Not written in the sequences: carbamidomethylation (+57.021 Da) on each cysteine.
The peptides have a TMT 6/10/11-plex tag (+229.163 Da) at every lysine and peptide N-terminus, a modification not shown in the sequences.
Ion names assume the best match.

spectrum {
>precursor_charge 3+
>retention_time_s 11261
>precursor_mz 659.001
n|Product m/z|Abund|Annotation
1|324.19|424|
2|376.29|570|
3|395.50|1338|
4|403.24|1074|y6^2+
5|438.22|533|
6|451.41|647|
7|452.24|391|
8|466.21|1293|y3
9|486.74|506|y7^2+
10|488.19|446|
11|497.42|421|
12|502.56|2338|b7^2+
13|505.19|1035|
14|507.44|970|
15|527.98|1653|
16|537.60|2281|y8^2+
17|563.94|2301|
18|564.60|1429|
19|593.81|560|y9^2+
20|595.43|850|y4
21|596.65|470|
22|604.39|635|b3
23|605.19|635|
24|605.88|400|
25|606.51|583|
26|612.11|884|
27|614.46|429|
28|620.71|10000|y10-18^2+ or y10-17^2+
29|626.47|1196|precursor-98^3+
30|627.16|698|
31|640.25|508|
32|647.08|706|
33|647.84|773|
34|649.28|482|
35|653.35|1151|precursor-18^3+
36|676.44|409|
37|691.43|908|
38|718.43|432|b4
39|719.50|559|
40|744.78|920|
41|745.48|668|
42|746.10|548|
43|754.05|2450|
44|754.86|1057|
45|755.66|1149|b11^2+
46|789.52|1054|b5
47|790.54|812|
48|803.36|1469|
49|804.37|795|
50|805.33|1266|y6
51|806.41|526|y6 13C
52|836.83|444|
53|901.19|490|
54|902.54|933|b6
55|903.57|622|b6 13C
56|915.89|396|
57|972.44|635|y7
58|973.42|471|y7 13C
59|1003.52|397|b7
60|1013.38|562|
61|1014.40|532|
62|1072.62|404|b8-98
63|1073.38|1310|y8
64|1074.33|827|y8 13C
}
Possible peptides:
  NFLNALTS[Phospho]PIEYQR (0.98)
Mods: phosphorylation on S8
Chemical formula: C83[13C]4H137N21[15N]O28P
Theoretical neutral mass: 1973.9815 Da
Explained intensity: 50%
Protein: Triple functional domain protein (Trio, Q0KL02)
Residues: 2275-2288
Organism: Mus musculus
Order taken from the database: N1-L3, P9-I10, Y12-R14

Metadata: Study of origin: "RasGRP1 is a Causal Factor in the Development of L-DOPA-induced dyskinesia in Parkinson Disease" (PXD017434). Organism(s): Mus musculus. Conditions of this sample: material: striatum; treatment: L-DOPA; extract: phosphopeptide enrichment (Fe-NTA). Peptides were produced with trypsin as the protease. Acquisition: CID on Orbitrap Fusion. Fragment m/z values are accurate only to about 0.5.